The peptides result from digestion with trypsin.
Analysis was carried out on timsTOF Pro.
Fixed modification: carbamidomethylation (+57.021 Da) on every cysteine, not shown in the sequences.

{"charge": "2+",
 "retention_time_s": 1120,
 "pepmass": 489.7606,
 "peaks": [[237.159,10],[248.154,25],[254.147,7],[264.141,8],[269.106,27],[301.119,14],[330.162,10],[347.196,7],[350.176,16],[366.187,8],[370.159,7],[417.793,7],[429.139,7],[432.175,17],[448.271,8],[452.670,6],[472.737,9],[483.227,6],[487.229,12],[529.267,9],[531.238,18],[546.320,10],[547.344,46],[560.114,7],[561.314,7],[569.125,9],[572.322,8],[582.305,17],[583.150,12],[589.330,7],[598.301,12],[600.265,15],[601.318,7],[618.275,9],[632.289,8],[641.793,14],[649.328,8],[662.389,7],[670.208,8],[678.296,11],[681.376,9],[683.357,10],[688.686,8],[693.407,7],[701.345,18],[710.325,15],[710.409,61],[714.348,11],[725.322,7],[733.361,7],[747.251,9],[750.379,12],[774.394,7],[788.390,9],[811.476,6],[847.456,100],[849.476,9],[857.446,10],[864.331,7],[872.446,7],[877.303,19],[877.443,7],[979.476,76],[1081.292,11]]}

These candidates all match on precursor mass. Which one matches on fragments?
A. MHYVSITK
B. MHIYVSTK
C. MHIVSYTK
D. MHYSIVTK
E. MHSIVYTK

A - MHYVSITK. Looking at matched b and y ions, we get 9 for A, 4 for B, 4 for C, 7 for D and 4 for E.

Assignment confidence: very high, 99%
Peaks accounted for: 847.456 [y7], 710.409 [y6], 547.344 [y5], 269.106 [b2], 531.238 [b4], 432.175 [b3], 600.265 [b5-H2O], 487.229 [internal HYVS], 618.275 [b5], 448.271 [y4], 366.187 [b6(2+)], 347.196 [y6-NH3(2+)]